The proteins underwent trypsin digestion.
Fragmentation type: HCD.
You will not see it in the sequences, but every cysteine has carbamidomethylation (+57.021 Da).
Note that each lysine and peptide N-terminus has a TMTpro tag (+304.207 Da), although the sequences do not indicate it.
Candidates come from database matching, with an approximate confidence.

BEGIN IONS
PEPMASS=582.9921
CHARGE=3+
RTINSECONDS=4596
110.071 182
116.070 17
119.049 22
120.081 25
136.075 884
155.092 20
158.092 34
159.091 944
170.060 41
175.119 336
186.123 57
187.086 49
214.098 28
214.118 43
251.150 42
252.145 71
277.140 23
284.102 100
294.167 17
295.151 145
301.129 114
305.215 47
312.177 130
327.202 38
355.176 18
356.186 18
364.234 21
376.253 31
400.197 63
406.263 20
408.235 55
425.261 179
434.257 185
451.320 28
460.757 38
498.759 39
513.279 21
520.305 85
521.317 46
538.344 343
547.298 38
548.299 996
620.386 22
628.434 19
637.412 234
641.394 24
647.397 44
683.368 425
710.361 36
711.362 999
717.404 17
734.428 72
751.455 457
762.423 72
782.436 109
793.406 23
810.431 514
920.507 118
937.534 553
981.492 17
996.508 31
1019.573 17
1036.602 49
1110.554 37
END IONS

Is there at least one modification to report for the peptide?
No, nothing to report.

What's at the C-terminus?
R, arginine.

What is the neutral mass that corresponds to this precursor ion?
1745.954 Da, the result of (m/z minus 1.00728) times 3.

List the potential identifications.
ENYVWNVLLHR
Estimated confidence: 99%

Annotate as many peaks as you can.
- imm H, 110.071
- imm Y, 136.075
- y1-NH3, 158.092
- imm W, 159.091
- y1, 175.119
- NV-CO internal, 186.123
- NV internal, 214.118
- LH internal, 251.150
- y2-H2O, 294.167
- y2-NH3, 295.151
- WN internal, 301.129
- intact tag, 305.215
- y2, 312.177
- NVL internal, 327.202
- LLH internal, 364.234
- VWN internal, 400.197
- a1, 406.263
- y3-NH3, 408.235
- y3, 425.261
- b1, 434.257
- y7-NH3(2+), 460.757
- WNVL internal, 513.279
- a2, 520.305
- y4-NH3, 521.317
- y4, 538.344
- b2, 548.299
- y5-NH3, 620.386
- y5, 637.412
- a3, 683.368
- b3, 711.362
- y6-NH3, 734.428
- y6, 751.455
- a4, 782.436
- b4-NH3, 793.406
- b4, 810.431
- y7-NH3, 920.507
- y7, 937.534
- b5, 996.508
- y8-NH3, 1019.573
- y8, 1036.602
- b6, 1110.554

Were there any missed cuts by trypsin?
No, none.

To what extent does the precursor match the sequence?
The m/z should be 582.9919 in theory, so the error is +0.4 ppm.